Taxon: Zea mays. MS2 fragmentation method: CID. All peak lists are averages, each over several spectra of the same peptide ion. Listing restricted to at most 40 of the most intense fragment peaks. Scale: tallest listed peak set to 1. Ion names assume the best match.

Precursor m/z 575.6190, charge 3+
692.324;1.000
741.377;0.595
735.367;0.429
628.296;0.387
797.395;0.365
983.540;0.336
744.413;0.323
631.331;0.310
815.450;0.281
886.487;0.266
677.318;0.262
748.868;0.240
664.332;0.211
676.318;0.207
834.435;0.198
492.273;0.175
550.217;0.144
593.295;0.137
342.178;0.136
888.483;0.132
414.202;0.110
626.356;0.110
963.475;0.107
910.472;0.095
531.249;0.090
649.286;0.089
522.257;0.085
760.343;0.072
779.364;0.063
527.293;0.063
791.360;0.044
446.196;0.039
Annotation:
ion	m/z
b3+	342.178
b8++	446.196
y4+	522.257
b10++	531.249
int. PADHE	550.217
y5+	593.295
int. PADHEV	649.286
y6+	664.332
y13++	692.324
y7+	735.367
y14++	748.868
y15++	797.395
y8+	834.435
y9+	963.475
Best match: MPLPADHEVAAAFAER
Certainty: 99%
Mods: none
Molecular formula: C76H117N21O23S
Monoisotopic mass: 1723.8352 Da
Cleavages seen: 9 of 15
Order not fixed by the main ion series: P4-H7, F13-R16